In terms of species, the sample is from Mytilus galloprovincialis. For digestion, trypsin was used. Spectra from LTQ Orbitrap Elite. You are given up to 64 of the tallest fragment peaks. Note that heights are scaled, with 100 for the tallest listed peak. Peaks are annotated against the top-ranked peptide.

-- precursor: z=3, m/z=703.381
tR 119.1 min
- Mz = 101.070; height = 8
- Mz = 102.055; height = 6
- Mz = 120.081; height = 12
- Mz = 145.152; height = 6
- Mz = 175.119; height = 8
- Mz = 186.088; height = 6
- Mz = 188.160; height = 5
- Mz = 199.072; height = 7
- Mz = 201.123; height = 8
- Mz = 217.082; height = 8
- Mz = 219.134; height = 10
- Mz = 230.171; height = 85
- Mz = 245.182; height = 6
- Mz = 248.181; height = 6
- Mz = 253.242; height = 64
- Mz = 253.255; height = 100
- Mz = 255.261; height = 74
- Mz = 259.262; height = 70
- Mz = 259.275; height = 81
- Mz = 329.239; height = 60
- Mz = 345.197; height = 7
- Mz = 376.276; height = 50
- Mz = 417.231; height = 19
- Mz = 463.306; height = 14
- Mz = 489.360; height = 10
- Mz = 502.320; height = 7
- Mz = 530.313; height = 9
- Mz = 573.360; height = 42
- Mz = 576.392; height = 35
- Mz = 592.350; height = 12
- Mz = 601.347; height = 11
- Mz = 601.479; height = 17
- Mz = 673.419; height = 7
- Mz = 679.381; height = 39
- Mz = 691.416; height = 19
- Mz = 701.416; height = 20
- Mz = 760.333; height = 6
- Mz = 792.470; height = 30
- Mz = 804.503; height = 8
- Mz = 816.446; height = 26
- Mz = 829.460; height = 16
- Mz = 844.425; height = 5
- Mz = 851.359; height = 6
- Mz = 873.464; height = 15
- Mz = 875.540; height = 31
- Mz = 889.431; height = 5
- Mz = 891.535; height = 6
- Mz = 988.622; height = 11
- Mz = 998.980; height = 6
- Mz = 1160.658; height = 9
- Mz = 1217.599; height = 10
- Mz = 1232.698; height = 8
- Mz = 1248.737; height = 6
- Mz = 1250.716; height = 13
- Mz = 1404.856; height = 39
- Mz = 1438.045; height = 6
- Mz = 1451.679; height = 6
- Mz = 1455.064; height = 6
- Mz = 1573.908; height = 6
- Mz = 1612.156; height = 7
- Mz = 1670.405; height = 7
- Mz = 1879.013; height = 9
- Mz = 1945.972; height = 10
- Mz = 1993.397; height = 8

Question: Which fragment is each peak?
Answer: immonium Q = 101.070, immonium E = 102.055, immonium F = 120.081, tag ion = 230.171, b1 = 329.239, y1 = 376.276, y2 = 463.306, b3 = 573.360, y3 = 592.350, a4 = 673.419, y4 = 679.381, b4 = 701.416, y5 = 792.470, b5 = 816.446, b6 = 873.464, y6 = 891.535, b9 = 1217.599

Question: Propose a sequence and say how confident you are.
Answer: (tmt)-VPFQDGQSEVISESK(tmt) (very strong, 99%)

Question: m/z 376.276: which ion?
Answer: m/z 376.276 is identified as y1, representing the last residue (K), charge 1+.